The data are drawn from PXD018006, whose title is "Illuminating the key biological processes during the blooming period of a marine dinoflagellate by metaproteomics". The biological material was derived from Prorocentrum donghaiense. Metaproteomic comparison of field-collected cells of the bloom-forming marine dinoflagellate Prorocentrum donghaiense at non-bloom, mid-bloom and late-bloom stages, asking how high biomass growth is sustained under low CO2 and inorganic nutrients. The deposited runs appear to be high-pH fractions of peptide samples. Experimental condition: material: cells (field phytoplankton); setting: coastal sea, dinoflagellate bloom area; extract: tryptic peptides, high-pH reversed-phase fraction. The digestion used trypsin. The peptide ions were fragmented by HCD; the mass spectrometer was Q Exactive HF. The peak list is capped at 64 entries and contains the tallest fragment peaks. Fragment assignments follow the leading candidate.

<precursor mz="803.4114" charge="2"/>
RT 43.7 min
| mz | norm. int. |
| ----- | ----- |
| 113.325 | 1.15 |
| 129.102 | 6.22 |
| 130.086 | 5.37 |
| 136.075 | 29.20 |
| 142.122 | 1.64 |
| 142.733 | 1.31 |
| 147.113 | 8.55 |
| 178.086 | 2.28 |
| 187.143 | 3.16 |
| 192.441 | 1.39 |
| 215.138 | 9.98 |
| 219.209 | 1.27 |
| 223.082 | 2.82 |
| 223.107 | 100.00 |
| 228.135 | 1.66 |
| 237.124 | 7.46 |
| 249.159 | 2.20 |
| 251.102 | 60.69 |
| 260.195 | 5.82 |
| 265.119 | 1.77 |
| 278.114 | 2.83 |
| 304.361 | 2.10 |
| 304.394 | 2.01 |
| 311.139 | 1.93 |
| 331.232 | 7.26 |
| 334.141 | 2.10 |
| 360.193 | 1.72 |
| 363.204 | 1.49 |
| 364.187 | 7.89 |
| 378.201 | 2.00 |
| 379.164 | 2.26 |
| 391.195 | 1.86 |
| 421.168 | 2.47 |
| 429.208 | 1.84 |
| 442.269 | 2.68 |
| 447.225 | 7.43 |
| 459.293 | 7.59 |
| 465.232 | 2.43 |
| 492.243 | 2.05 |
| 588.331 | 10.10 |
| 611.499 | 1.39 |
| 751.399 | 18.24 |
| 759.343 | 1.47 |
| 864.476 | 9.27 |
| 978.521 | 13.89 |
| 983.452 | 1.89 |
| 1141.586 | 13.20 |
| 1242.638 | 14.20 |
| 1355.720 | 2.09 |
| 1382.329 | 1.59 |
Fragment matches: y1 at 147.113, y2 at 260.195, y3 at 331.232, y4 at 459.293, y5 at 588.331, y6 at 751.399, y7 at 864.476, y10 at 1242.638, y11 at 1355.720, b2 at 251.102, b3 at 364.187, b4 at 492.243, y1-H2O at 129.102, y1-NH3 at 130.086, y4-NH3 at 442.269, a2 at 223.107, internal-YEQ at 421.168, imm Y at 136.075
ID: SYLQYSLYEQALK
Conf.: confident
Other possibilities: none
Molecular formula: C75H112N16O23; Calculated monoisotopic mass: 1604.8086 Da; Error: -0.2 ppm; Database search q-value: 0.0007; Protein match: PCI domain-containing protein (PCOR1329_LOCUS39588, A0ABN9TJ16); Stretches of unproven order: S1-Y2, Y5-S6